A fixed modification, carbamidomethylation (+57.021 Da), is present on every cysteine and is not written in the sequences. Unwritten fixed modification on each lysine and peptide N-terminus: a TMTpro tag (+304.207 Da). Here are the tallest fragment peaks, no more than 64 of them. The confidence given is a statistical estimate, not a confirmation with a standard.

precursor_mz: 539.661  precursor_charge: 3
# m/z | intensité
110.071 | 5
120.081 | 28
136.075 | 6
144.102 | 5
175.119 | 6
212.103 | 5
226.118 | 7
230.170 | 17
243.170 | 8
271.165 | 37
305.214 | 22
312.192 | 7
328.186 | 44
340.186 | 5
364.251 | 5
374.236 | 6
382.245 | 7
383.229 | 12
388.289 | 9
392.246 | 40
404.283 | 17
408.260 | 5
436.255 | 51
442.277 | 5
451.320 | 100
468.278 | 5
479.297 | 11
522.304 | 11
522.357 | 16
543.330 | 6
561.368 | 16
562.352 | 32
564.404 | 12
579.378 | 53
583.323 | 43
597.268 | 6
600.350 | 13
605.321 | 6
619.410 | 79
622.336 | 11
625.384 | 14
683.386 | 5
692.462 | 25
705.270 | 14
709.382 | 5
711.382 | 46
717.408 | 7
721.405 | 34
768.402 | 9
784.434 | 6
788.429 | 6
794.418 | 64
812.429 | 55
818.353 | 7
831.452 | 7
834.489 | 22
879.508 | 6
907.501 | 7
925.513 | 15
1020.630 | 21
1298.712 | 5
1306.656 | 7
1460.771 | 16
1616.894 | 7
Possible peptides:
1) MFQTLIQK 99%
Modifications: only the fixed ones; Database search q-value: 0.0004; Organism: Mus musculus; Measured neutral mass: 1615.961 Da; Order taken from the database: none
Peaks accounted for:
immonium F: 120.08
whole tag: 305.21
a1: 408.26
b1: 436.26
y1: 451.32
y2-H2O: 561.37
y2-NH3: 562.35
y2: 579.38
b2: 583.32
a3: 683.39
y3: 692.46
b3: 711.38
a4: 784.43
b4-H2O: 794.42
b4: 812.43
b5-H2O: 907.50
b5: 925.51

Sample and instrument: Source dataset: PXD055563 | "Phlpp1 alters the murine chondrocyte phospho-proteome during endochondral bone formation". Material from Mus musculus was analysed. Sample details: material: chondrocytes; extract: total protein (unenriched); fraction: 01. The protease here was trypsin. What were the spectra measured on? Orbitrap Fusion Lumos.